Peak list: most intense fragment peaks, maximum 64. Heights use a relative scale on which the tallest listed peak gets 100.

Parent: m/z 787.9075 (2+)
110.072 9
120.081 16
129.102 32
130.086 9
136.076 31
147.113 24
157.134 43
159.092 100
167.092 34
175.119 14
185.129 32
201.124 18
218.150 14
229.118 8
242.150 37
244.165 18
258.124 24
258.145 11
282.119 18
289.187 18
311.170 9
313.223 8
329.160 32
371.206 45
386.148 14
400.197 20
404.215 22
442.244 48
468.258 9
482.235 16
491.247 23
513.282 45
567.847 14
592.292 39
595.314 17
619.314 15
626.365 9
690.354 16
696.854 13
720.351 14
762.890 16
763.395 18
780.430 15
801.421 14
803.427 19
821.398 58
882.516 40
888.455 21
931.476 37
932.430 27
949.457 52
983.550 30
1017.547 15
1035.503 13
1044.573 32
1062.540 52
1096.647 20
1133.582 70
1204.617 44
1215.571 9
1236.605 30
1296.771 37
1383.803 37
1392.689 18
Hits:
#1 AIWAALQTQTSN(deam)AAK, fairly confident
Modified residues: deamidation on N12; Theoretical neutral mass: 1573.8100 Da; Share of listed intensity explained: 56%; Protein match: UDP-glucose:glycoprotein glucosyltransferase 1 (UGGT1, Q9NYU2); Residues: 813-827; Species: Homo sapiens; Residues whose order the peaks leave open: A1-I2
Fragment ions: {"129.102": "y1-H2O", "130.086": "y1-NH3", "147.113": "y1", "157.134": "a2", "159.092": "imm(W)", "185.129": "b2", "201.124": "y2-NH3", "218.150": "y2", "242.150": "int LQ", "258.124": "int WA", "289.187": "y3", "329.160": "int WAA", "371.206": "b3", "404.215": "y4", "442.244": "b4", "491.247": "y5", "513.282": "b5", "592.292": "y6", "626.365": "b6", "720.351": "y7", "821.398": "y8", "932.430": "y9-NH3", "949.457": "y9", "1062.540": "y10", "1133.582": "y11", "1204.617": "y12"}

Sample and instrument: Sample species: Homo sapiens. Experimental condition: run type: fraction series; strain: MHCC97H; material: cells; health: hepatocellular carcinoma; method: Q Exactive, data-dependent LC-MS/MS; fraction: fraction 14. Dissociation method: HCD.